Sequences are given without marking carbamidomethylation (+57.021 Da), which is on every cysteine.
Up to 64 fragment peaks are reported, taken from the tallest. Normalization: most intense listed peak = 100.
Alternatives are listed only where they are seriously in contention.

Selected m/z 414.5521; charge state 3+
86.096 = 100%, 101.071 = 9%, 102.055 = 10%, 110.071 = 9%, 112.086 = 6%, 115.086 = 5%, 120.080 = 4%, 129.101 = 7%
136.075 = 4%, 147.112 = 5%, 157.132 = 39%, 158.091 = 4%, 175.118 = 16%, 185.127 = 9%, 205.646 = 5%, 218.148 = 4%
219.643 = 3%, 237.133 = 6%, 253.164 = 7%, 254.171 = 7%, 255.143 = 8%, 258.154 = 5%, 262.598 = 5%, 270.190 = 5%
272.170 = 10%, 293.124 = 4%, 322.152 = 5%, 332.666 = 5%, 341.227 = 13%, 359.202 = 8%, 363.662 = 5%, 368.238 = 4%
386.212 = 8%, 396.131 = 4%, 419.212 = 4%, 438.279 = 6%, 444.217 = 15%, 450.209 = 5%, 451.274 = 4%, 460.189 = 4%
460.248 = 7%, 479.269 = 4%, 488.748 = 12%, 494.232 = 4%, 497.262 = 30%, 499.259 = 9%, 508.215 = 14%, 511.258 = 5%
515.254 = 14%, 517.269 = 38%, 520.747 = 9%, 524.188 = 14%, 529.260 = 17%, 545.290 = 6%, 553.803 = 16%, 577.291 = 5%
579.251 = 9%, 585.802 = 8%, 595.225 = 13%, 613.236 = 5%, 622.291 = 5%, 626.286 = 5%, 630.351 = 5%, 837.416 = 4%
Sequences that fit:
* ALRPPQEQM[+15.9949]R, 0.99
Modifications: oxidation on M9
Elemental formula: C51H88N18O16S
Intensity explained: 55%
Cleavages seen: 8 of 9
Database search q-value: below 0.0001
Protein match: PYD and CARD domain containing (LOC115567534, A0A671Y314)
Location: 154-163
Organism: Sparus aurata
Assigned peaks: y1 = 175.118, y2 = 322.152, y3 = 450.209, y4 = 579.251, y8^2 = 529.260, y9^2 = 585.802, b2 = 185.127, b3 = 341.227, b4 = 438.279, b4^2 = 219.643, y1-NH3 = 158.091, y2-CH4SO = 258.154, y3-CH4SO = 386.212, y4-CH4SO = 515.254, y7-CH4SO = 837.416, y8-CH4SO^2 = 497.262, y8-NH3^2 = 520.747, y9-CH4SO^2 = 553.803, y9-NH3^2 = 577.291, a2 = 157.132, int. RPPQ = 479.269, immonium L/I = 86.096, immonium Q = 101.071, immonium E = 102.055, immonium R-NH3 = 112.086

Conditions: The sample is from Sparus aurata. Sample details: material: skin mucus; treatment: hypoxia. Protein digestion was performed with trypsin. The peptides were measured on Q Exactive.